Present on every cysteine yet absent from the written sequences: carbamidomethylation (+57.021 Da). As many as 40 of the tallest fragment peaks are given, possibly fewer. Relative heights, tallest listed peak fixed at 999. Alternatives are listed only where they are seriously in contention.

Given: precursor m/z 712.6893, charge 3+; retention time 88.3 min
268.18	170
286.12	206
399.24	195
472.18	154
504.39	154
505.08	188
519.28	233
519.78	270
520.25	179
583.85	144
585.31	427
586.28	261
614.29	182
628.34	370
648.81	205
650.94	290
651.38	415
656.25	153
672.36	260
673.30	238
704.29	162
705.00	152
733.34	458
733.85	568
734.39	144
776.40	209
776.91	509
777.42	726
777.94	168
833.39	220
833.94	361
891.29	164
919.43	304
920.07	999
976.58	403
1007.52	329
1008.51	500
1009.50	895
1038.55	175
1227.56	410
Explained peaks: 519.28 -> y10^2+ | 704.29 -> y13^2+ +LEK | 733.34 -> y14^2+ +G | 776.40 -> y15^2+ +S | 833.39 -> y16^2+ +L | 919.43 -> y18^2+ +GD | 650.94 -> y19^3+ +L | 472.18 -> b5 | 585.31 -> b6 +L | 672.36 -> b7 +S
Call: ADLGDLSGLEKPGYTMVNGAK
Chance of being right: 90%
Chemical formula: C92H150N24O32S
Source protein: protochlorophyllide reductase (AB1Y20_002496, A0AB34JB86)
Order not fixed by the main ion series: A1-D2, G4-D5, L9-K11, P12-K21

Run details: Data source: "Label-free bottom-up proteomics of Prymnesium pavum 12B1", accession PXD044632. Source organism: Prymnesium parvum. Sample details: strain: 12B1; material: lyophilized cell pellet; extract: tryptic peptides (urea/SDS lysate). Peptides were generated by digestion with trypsin. Spectra were recorded on Orbitrap Fusion using CID fragmentation. Fragment tolerance: 0.5 m/z.